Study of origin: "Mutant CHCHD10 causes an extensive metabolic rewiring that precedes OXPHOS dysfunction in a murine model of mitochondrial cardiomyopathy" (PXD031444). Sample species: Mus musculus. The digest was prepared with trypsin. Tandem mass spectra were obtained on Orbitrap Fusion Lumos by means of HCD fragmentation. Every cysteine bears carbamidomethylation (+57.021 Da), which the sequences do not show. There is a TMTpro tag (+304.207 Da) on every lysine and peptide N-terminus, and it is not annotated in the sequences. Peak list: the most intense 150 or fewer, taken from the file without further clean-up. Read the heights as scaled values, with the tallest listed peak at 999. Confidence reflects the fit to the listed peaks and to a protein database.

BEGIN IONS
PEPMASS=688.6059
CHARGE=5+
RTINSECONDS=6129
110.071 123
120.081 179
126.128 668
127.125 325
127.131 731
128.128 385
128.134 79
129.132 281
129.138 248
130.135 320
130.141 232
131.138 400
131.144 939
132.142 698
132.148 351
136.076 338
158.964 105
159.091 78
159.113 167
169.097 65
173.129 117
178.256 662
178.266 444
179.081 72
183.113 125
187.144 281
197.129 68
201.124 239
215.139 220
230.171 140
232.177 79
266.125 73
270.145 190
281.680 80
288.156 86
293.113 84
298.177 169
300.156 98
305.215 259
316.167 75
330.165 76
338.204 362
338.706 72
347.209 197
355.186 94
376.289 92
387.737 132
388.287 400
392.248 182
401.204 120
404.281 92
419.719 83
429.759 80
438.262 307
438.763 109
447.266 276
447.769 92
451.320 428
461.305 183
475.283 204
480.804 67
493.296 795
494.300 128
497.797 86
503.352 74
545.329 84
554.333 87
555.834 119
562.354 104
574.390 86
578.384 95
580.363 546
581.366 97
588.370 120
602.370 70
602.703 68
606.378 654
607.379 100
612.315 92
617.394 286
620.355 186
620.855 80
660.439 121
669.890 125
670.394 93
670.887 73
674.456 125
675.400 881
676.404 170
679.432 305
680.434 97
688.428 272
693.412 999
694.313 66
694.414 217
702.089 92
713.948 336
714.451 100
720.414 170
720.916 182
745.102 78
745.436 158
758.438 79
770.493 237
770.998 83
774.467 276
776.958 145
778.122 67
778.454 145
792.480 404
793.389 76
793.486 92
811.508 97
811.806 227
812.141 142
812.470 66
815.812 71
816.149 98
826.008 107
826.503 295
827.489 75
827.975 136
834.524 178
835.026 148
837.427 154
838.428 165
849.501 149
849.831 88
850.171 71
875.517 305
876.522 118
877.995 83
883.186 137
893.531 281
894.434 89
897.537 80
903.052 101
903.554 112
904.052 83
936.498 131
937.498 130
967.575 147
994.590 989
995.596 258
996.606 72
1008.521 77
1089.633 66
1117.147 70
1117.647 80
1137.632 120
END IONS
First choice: STISVTLTVEAVEHQIKPAFVEK
Probability: 99%
Close rivals: -
Modifications: only the fixed ones; Chemical formula: C138[13C]21H263N31[15N]6O45; Calculated monoisotopic mass: 3437.9955 Da; Error: -0.7 ppm; Matched intensity: 71%; Bonds covered: 21 of 22; From protein: Titin (Ttn, A2ASS6); Residues: 1545-1567; Measured neutral mass: 3437.993 Da; Residues the ladder does not order: A11-V12
Matched peaks:
451.320,y1
580.363,y2
679.432,y3
826.503,y4
897.537,y5
994.590,y6
497.797,y6^2
713.948,y7^2
770.493,y8^2
834.524,y9^2
903.052,y10^2
602.370,y10^3
967.575,y11^2
702.089,y13^3
1117.147,y14^2
745.102,y14^3
778.122,y15^3
811.806,y16^3
849.501,y17^3
883.186,y18^3
392.248,b1
493.296,b2
606.378,b3
693.412,b4
792.480,b5
893.531,b6
815.812,b17^3
562.354,y2-18
281.680,y2-18^2
826.008,y9-17^2
475.283,b2-18
588.370,b3-18
675.400,b4-18
774.467,b5-18
875.517,b6-18
578.384,a3
169.097,int(PA)
173.129,int(IS-28)
183.113,int(IS-18)
187.144,int(TI-28)
197.129,int(TI-18)
201.124,int(IS)
215.139,int(TI)
266.125,int(HQ)
270.145,int(SVT-18)
288.156,int(SVT)
300.156,int(VEA)
316.167,int(PAF)
330.165,int(TVE)
401.204,int(TVEA)
674.456,int(QIK)
811.508,int(HQIK)
110.071,imm. H
120.081,imm. F
305.215,cleaved tag
126.128,reporter
127.125,reporter
127.131,reporter
128.128,reporter
128.134,reporter
129.132,reporter
129.138,reporter
130.135,reporter
130.141,reporter
131.138,reporter
131.144,reporter
132.142,reporter
132.148,reporter
494.300,b2 isotope
581.366,y2 isotope
602.703,y10^3 isotope
607.379,b3 isotope
676.404,b4-18 isotope
680.434,y3 isotope
694.414,b4 isotope
714.451,y7^2 isotope
745.436,y14^3 isotope
770.998,y8^2 isotope
778.454,y15^3 isotope
793.486,b5 isotope
812.141,y16^3 isotope
812.470,y16^3 2nd isotope
816.149,b17^3 isotope
835.026,y9^2 isotope
849.831,y17^3 isotope
850.171,y17^3 2nd isotope
876.522,b6-18 isotope
903.554,y10^2 isotope
904.052,y10^2 2nd isotope
995.596,y6 isotope
996.606,y6 2nd isotope
1117.647,y14^2 isotope